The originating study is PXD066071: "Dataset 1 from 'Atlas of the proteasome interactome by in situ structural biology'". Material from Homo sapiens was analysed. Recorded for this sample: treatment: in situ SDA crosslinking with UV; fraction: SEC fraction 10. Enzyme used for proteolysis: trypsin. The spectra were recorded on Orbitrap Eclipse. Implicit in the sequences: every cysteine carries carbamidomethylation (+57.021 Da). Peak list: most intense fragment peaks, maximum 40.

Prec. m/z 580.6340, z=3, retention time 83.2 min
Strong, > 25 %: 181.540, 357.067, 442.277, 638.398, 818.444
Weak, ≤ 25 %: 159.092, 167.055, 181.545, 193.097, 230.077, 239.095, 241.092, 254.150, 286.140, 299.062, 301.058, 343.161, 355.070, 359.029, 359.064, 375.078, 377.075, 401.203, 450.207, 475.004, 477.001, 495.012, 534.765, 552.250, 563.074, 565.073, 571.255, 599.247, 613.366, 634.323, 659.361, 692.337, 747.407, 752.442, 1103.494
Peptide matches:
1. ASLESWWQNPVPGLR, 90%
Elemental formula: C80H118N22O22 | Calculated monoisotopic mass: 1738.8791 Da | Backbone bonds with an ion: 4 of 14 | Species: Homo sapiens | Residues whose order the peaks leave open: A1-E4, S5-Q8, P10-V11, P12-R15
Ions assigned: immonium W at 159.092, b3-18 at 254.150, b4 at 401.203, y4 at 442.277, y6 at 638.398, y7 at 752.442